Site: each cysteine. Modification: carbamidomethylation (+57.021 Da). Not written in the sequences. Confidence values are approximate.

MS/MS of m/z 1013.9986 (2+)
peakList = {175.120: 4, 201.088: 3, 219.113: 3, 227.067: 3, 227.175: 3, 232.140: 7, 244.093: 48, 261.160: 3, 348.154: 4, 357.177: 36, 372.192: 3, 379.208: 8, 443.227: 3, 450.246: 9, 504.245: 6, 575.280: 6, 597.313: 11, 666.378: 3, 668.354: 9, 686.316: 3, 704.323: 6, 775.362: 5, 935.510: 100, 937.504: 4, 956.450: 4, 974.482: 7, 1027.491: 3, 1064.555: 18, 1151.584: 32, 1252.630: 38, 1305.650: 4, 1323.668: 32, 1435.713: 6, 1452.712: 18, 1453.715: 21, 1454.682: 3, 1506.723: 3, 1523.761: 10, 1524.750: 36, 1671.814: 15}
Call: DQLFAEATSEPGLAFAFGR, very strong
Modifications: none
Chemical formula: C92H135N23O29
Theoretical neutral mass: 2025.9796 Da
From protein: Peptidase A1 domain-containing protein (SMACR_03712, A0A8S8ZYK3)
Organism: Sordaria macrospora
Stretches of unproven order: D1-Q2, P11-L13
Peak labels: y1 at 175.120, y2 at 232.140, y3 at 379.208, y4 at 450.246, y5 at 597.313, y6 at 668.354, y9 at 935.510, y10 at 1064.555, y11 at 1151.584, y12 at 1252.630, y13 at 1323.668, y14 at 1452.712, y15 at 1523.761, b2 at 244.093, b3 at 357.177, b4 at 504.245, b5 at 575.280, b6 at 704.323, b7 at 775.362, y13-H2O at 1305.650, y15-NH3 at 1506.723, b2-NH3 at 227.067, b6-H2O at 686.316, internal-AE at 201.088, internal-FA at 219.113, internal-LF at 261.160, internal-FAE at 348.154, y14+i at 1453.715

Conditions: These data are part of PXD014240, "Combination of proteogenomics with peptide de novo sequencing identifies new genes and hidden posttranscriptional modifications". This sample is of Sordaria macrospora origin. Conditions of this sample: strain: R19027 (wild type); genotype: wild type; genome: PRJNA391581; material: mycelium; time: 7 days; medium: BMM liquid medium; method: trypsin digestion, pH 8. Proteins were cut into peptides with trypsin.